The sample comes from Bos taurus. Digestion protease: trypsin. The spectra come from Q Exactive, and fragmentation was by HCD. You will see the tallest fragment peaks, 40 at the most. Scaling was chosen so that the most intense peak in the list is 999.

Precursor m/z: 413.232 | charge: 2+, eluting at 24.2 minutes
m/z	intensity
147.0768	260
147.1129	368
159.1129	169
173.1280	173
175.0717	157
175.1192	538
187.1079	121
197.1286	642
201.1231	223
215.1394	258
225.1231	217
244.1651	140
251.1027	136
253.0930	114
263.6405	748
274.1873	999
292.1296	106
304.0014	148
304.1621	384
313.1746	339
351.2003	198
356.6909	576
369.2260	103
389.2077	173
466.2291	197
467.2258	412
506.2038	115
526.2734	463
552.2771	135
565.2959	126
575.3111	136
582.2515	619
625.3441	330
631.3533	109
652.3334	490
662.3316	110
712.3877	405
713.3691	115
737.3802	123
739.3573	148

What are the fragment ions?
y1 +R (175.1192); y2 +V (274.1873); y4 +HD (526.2734); y4^2 (263.6405); y5 +V (625.3441); y5^2 (313.1746); y6^2 +S (356.6909); b2 +LS (201.1231); b5 +VHD (552.2771); a2 (173.1280); int SV-CO (159.1129); int SV (187.1079); int HD (253.0930)

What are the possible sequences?
1. LSVHDVR - near certain